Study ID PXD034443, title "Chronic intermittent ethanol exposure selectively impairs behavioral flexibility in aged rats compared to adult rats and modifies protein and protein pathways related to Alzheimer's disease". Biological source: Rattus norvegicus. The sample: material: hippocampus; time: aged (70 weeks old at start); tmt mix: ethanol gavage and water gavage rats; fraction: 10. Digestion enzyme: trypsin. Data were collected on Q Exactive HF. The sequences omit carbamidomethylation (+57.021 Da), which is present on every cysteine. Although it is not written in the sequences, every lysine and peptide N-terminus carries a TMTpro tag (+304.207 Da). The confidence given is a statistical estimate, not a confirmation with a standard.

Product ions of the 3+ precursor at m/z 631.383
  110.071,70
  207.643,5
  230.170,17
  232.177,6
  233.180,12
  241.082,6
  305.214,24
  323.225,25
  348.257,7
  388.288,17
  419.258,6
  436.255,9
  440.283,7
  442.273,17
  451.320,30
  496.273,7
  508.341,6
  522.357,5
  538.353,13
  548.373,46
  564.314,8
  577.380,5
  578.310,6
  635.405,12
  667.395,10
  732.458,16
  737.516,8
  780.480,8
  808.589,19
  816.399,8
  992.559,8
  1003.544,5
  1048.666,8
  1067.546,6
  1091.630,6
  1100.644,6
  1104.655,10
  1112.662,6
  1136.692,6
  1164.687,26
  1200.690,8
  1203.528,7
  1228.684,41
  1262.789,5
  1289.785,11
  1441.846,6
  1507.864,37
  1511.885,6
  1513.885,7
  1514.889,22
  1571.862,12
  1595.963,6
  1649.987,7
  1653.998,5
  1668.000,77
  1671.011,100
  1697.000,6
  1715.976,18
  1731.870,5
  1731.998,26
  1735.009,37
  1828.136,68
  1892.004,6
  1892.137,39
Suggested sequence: KVM(ox)ELESK (90%)
Mods: oxidation on M3
Elemental formula: C65[13C]21H149N13[15N]6O24S
Cleavages seen: 5 of 7
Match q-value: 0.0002
Neutral mass: 1891.127 Da
Residues whose order the peaks leave open: V2-E4
Annotation: 305.214 cleaved tag | 451.320 y1 | 538.353 y2 | 667.395 y3 | 737.516 b1 | 780.480 y4 | 808.589 a2 | 992.559 y6-64 | 1048.666 b4-64 | 1091.630 y7-64 | 1112.662 b4 | 1892.137 parent